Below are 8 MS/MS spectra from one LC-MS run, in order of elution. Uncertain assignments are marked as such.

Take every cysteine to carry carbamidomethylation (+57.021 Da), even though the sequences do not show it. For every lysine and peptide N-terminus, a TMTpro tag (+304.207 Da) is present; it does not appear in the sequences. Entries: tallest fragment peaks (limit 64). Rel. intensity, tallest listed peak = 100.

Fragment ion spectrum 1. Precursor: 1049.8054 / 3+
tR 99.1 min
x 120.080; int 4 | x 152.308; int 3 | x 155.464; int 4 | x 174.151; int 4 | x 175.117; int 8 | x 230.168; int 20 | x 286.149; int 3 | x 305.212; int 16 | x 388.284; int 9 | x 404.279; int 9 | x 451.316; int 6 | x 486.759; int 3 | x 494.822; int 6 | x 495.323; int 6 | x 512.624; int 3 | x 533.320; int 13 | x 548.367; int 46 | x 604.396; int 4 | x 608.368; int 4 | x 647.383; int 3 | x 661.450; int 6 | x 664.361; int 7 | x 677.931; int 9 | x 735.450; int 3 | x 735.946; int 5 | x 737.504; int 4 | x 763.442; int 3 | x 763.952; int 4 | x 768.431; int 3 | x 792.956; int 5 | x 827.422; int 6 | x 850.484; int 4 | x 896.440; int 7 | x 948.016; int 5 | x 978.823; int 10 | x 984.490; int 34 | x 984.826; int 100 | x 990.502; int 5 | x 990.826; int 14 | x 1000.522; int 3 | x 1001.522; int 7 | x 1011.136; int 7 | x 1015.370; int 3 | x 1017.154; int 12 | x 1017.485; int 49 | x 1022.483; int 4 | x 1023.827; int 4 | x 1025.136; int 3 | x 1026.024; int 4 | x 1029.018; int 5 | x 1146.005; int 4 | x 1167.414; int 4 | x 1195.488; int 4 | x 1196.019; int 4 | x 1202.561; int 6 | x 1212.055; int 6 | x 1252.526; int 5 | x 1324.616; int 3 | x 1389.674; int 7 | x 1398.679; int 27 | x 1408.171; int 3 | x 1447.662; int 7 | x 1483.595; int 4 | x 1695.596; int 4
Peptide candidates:
* VEMYS[+79.9663]GS[+79.9663]DDDDDFNKLPK (secure, 99%)
Annotated peaks: {"imm F": 120.080, "whole tag": 305.212, "b1": 404.279, "y1": 451.316, "b2": 533.320, "y2": 548.367, "y5²⁺": 604.396, "y3": 661.450, "b3": 664.361, "y6²⁺": 677.931, "y7²⁺": 735.450, "y7²⁺ 13C": 735.946, "y8²⁺": 792.956, "b4": 827.422, "b5-H3PO4": 896.440, "prec-H3PO4³⁺": 1017.154, "b12-H3PO4": 1695.596}

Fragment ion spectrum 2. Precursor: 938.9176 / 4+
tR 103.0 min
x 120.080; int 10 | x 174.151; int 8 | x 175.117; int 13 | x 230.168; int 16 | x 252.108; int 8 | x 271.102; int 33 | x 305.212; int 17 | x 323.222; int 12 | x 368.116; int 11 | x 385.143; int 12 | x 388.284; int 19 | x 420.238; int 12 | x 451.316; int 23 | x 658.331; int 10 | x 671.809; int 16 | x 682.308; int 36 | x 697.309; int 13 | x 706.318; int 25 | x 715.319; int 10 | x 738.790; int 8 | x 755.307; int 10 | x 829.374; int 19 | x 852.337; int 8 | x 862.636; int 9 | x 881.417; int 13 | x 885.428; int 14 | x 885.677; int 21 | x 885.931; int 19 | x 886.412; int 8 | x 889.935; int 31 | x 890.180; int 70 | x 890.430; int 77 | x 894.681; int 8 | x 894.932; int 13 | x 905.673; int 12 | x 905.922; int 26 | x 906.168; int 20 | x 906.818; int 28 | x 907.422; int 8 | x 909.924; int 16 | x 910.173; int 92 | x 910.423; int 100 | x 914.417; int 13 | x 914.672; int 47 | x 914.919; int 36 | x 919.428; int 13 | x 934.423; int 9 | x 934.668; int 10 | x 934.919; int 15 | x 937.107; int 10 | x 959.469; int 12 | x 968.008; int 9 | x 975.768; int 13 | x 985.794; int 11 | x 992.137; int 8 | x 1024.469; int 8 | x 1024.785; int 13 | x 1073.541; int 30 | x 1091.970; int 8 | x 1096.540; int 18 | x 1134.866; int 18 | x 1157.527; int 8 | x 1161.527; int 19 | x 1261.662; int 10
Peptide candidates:
* DTYSDRS[+79.9663]GSSS[+79.9663]PDSEITELKFPSINHD (outside chance, 25%)
* DTYSDRSGSS[+79.9663]S[+79.9663]PDSEITELKFPSINHD (outside chance, 20%)
* DTYSDRSGS[+79.9663]SS[+79.9663]PDSEITELKFPSINHD (outside chance, 20%)
* DTYS[+79.9663]DRSGSSS[+79.9663]PDSEITELKFPSINHD (outside chance, 5%)
The fragments leave the site open.
Annotated peaks, assuming the first: {"imm F": 120.080, "y2": 271.102, "whole tag": 305.212, "y3-NH3": 368.116, "y3": 385.143, "b1": 420.238, "b10-H3PO4²⁺": 671.809, "y6": 682.308, "b11-H3PO4²⁺": 755.307, "y7": 829.374, "b5": 886.412, "prec-H3PO4⁴⁺": 914.417, "prec-H3PO4⁴⁺ 13C": 914.672, "prec-H3PO4⁴⁺ 13C2": 914.919, "prec-H2O⁴⁺": 934.423, "prec-NH3⁴⁺": 934.668, "prec-NH3⁴⁺ 13C": 934.919, "b21³⁺": 1024.469, "y16²⁺": 1073.541, "b25³⁺": 1161.527, "y8": 1261.662}

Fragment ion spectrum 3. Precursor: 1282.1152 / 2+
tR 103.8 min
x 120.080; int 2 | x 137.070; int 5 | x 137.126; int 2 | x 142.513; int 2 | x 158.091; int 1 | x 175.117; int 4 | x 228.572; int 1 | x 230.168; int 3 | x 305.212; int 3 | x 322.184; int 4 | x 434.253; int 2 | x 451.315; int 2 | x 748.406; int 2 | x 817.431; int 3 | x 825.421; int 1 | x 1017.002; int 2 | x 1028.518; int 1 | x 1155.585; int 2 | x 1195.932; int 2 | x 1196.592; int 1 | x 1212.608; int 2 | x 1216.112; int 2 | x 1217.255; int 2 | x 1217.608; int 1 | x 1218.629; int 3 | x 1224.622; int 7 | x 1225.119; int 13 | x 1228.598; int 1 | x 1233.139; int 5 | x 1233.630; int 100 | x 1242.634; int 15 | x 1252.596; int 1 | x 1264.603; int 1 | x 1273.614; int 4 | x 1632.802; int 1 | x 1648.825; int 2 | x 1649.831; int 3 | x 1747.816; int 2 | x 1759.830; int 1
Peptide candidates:
* ELSNS[+79.9663]PLRENSFGSPLEFR (favoured, 75%)
* ELSNSPLRENSFGS[+79.9663]PLEFR (outside chance, 10%)
The fragments leave the site open.
Annotated peaks, assuming the first: {"imm F": 120.080, "y1-NH3": 158.091, "y1": 175.117, "whole tag": 305.212, "y2": 322.184, "b1": 434.253, "b4": 748.406, "b5-H3PO4": 817.431, "prec-H3PO4²⁺": 1233.139, "b8-NH3": 1264.603, "prec-NH3²⁺": 1273.614, "y14": 1648.825, "y14 13C": 1649.831}

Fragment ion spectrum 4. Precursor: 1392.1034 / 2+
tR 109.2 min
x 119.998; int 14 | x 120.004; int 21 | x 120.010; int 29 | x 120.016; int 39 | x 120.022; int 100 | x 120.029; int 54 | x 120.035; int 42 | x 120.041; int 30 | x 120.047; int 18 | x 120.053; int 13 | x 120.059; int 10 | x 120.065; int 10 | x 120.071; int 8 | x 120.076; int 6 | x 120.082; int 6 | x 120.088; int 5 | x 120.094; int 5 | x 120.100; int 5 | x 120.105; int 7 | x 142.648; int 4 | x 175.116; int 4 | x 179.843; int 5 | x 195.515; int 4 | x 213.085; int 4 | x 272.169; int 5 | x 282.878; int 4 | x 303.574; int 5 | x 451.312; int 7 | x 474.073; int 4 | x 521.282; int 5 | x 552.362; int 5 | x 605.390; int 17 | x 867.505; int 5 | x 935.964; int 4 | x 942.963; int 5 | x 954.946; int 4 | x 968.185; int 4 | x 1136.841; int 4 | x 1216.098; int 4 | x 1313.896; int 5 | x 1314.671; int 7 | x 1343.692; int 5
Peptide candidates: unknown

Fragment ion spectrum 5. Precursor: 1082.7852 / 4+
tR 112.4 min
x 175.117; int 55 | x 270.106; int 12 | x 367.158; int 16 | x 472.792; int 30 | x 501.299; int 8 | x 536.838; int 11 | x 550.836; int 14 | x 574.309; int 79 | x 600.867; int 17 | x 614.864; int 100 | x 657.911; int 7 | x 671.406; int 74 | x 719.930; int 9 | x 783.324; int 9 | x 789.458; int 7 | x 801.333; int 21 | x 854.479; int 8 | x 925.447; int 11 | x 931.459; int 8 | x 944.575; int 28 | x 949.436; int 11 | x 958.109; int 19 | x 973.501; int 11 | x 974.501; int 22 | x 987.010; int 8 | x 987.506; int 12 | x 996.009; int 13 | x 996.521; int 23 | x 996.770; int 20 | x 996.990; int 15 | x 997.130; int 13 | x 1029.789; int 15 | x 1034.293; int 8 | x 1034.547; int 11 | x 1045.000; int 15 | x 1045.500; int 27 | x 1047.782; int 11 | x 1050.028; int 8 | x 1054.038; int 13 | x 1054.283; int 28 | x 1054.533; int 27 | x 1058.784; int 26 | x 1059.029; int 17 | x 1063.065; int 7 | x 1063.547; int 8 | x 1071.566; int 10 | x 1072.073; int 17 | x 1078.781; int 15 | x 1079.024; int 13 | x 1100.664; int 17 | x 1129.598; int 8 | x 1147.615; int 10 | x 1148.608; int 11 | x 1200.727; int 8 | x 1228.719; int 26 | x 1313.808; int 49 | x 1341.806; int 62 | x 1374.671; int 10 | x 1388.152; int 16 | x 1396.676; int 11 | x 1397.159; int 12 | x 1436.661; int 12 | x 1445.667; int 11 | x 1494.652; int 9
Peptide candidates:
* RVVLGDGVQLPPGDYSTT[+79.9663]PGGTLFSTT[+79.9663]PGGTRIIYDR (uncertain, 55%)
* RVVLGDGVQLPPGDYSTT[+79.9663]PGGTLFS[+79.9663]TTPGGTRIIYDR (outside chance, 10%)
* RVVLGDGVQLPPGDYS[+79.9663]TTPGGTLFSTT[+79.9663]PGGTRIIYDR (outside chance, 5%)
The fragments leave the site open.
Annotated peaks, assuming the first: {"y1": 175.117, "internal PGD": 270.106, "internal PPGD": 367.158, "b6²⁺": 472.792, "b7²⁺": 501.299, "b8²⁺": 550.836, "y10²⁺": 574.309, "b9²⁺": 614.864, "b10²⁺": 671.406, "b11²⁺": 719.930, "b14²⁺": 854.479, "b6": 944.575, "y19-H3PO4²⁺": 996.009, "y19²⁺": 1045.000, "y19²⁺ 13C": 1045.500, "b18-H3PO4²⁺": 1071.566, "b18-H3PO4²⁺ 13C": 1072.073, "b8": 1100.664, "y10-H2O": 1129.598, "y10": 1147.615, "b20-H3PO4²⁺": 1148.608, "a9": 1200.727, "b9": 1228.719, "a10": 1313.808, "b10": 1341.806}

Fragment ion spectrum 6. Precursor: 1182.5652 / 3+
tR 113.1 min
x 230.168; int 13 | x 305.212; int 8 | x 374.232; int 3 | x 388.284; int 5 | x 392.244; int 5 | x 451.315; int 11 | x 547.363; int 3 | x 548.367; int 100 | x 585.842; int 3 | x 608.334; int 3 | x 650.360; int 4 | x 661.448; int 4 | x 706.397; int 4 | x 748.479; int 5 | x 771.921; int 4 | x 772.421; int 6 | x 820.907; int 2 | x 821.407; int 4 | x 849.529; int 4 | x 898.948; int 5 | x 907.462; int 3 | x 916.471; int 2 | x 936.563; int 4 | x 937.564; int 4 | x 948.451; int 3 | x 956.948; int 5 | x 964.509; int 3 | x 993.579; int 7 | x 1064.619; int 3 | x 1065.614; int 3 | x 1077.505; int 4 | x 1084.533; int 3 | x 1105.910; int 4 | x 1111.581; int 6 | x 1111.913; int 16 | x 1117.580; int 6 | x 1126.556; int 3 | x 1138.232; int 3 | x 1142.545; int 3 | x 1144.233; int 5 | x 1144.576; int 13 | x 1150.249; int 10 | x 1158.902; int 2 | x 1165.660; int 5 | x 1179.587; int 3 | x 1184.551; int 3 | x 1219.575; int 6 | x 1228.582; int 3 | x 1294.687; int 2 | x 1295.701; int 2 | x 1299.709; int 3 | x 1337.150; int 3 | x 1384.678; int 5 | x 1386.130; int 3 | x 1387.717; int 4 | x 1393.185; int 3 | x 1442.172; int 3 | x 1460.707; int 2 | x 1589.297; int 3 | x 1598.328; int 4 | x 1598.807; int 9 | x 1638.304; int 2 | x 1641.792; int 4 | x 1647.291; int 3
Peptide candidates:
* SFS[+79.9663]KEELMSS[+79.9663]DLEETAGSTSIPK (uncertain, 50%)
* SFS[+79.9663]KEELMS[+79.9663]SDLEETAGSTSIPK (outside chance, 35%)
* S[+79.9663]FSKEELMSS[+79.9663]DLEETAGSTSIPK (outside chance, 10%)
* S[+79.9663]FSKEELMS[+79.9663]SDLEETAGSTSIPK (outside chance, 5%)
The fragments leave the site open.
Annotated peaks, assuming the first: {"whole tag": 305.212, "b1": 392.244, "y1": 451.315, "y2": 548.367, "b3-H3PO4": 608.334, "y3": 661.448, "b7-H3PO4²⁺": 706.397, "y4": 748.479, "b8-H3PO4²⁺": 771.921, "b8-H3PO4²⁺ 13C": 772.421, "b8²⁺": 820.907, "b8²⁺ 13C": 821.407, "y5": 849.529, "y6": 936.563, "y6 13C": 937.564, "y7": 993.579, "y8": 1064.619, "y8 13C": 1065.614, "b13-H3PO4²⁺": 1077.505, "y9": 1165.660, "y10": 1294.687, "y10 13C": 1295.701}

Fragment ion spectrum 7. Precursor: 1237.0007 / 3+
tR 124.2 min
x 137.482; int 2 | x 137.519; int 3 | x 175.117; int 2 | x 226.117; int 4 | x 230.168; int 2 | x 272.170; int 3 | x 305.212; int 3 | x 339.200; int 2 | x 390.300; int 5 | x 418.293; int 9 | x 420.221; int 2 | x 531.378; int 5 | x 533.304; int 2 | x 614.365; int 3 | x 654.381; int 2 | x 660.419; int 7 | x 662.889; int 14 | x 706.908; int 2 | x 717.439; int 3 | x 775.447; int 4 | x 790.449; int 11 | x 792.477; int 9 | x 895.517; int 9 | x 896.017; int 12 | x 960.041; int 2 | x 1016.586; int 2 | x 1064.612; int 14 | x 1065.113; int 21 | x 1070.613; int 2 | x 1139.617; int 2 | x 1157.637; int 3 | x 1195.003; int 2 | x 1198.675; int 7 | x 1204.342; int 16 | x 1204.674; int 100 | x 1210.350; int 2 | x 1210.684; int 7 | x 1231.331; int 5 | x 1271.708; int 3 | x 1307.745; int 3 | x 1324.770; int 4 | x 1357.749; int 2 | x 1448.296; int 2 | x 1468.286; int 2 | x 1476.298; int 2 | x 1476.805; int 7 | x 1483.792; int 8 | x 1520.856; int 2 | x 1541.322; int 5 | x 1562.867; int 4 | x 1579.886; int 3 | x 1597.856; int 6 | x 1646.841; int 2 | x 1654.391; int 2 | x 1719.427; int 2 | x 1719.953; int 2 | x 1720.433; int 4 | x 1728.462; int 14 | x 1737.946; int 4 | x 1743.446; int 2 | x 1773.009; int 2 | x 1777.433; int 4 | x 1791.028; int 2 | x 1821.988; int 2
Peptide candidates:
* ILEGPQQSLSGS[+79.9663]PLQPIPASPPPQIPPGLRPR (probable, 90%)
Annotated peaks: {"y1": 175.117, "internal PQ": 226.117, "y2": 272.170, "whole tag": 305.212, "internal PLQ": 339.200, "a1": 390.300, "b1": 418.293, "internal PPPQ": 420.221, "b2": 531.378, "internal PPPQI": 533.304, "y11²⁺": 614.365, "y12-NH3²⁺": 654.381, "b3": 660.419, "y12²⁺": 662.889, "b4": 717.439, "y7-NH3": 775.447, "y15²⁺": 790.449, "y7": 792.477, "y17²⁺": 895.517, "y17²⁺ 13C": 896.017, "y9-NH3": 1016.586, "y20²⁺": 1064.612, "y20²⁺ 13C": 1065.113, "b7": 1070.613, "b8-H2O": 1139.617, "b8": 1157.637, "prec-H3PO4³⁺": 1204.342, "y11-NH3": 1210.684, "prec-NH3³⁺": 1231.331, "y12-NH3": 1307.745, "y12": 1324.770, "b10": 1357.749, "y29-H3PO4²⁺": 1476.298, "y29-H3PO4²⁺ 13C": 1476.805, "b12-H3PO4": 1483.792, "y15-NH3": 1562.867, "y15": 1579.886, "y17-NH3": 1773.009, "b15-H3PO4": 1821.988}

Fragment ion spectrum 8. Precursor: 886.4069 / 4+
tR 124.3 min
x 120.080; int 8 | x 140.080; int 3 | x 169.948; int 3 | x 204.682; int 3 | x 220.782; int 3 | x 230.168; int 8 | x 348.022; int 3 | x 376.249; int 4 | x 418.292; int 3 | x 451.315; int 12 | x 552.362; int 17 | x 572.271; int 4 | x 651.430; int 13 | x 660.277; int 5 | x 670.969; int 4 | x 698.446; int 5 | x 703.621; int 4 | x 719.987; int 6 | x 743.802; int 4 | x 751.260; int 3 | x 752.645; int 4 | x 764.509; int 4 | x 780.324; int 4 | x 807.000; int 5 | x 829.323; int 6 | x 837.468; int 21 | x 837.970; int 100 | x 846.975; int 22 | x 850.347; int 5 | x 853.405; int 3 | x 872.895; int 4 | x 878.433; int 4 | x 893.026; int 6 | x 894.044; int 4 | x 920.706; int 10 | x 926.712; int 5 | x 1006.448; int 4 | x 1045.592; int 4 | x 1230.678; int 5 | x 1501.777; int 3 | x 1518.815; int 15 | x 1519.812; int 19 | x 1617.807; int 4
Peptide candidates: unassigned

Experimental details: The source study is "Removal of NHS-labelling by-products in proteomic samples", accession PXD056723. The study covers Homo sapiens and Bos taurus. Conditions of this sample: strain: Expi293; material: cell line tryptic peptides; treatment: pooled quench conditions; extract: phosphopeptide enriched (Zr IMAC); pooled channels: Tris, hydroxylamine, methylamine quench. Digested with trypsin. Spectra were recorded on Orbitrap Ascend using HCD fragmentation.